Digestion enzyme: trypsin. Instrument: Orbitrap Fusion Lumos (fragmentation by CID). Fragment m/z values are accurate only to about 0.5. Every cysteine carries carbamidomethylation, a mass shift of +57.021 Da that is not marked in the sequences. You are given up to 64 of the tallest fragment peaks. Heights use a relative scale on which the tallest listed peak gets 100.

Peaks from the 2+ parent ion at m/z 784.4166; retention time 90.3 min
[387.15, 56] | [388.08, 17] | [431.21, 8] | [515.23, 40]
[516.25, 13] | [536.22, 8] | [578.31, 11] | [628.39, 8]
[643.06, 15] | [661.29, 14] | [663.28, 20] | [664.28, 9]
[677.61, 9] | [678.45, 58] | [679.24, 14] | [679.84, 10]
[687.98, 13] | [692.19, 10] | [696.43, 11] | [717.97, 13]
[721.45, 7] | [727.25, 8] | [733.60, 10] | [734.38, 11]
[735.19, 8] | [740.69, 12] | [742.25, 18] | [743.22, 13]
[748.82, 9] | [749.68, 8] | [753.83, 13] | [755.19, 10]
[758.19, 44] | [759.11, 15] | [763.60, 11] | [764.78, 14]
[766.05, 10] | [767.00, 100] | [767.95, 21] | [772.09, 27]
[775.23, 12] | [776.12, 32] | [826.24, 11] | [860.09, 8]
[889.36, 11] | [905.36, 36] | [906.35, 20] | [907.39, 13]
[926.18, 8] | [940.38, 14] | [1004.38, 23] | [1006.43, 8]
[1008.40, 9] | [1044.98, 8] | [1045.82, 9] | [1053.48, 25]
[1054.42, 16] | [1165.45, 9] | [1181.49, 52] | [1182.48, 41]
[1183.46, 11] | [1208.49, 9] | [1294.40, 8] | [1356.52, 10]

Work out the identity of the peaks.
387.15 is y3 +PDR, 515.23 is y4 +Q, 628.39 is y5 +I, 742.25 is y6 +N, 905.36 is y7 +Y, 1004.38 is y8 +V, 1208.49 is y10 +GF, 678.45 is y11++ +F, 663.28 is b6, 826.24 is b7 +Y, 940.38 is b8 +N, 1053.48 is b9 +I, 1181.49 is b10 +Q, 536.22 is a5, 775.23 is prec-H2O++, 776.12 is prec-NH3++, 388.08 is y3 M+1, 516.25 is y4 M+1, 664.28 is b6 M+1, 906.35 is y7 M+1, 1054.42 is b9 M+1, 1182.48 is b10 M+1

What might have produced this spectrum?
VIFGFVYNIQPDR (prob. 99%)

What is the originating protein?
Uncharacterized protein (PIBRA_LOCUS1046, A0A9P0SW69, Pieris brassicae), residues 1684 to 1696; the same sequence is also encoded elsewhere (other genes: 1).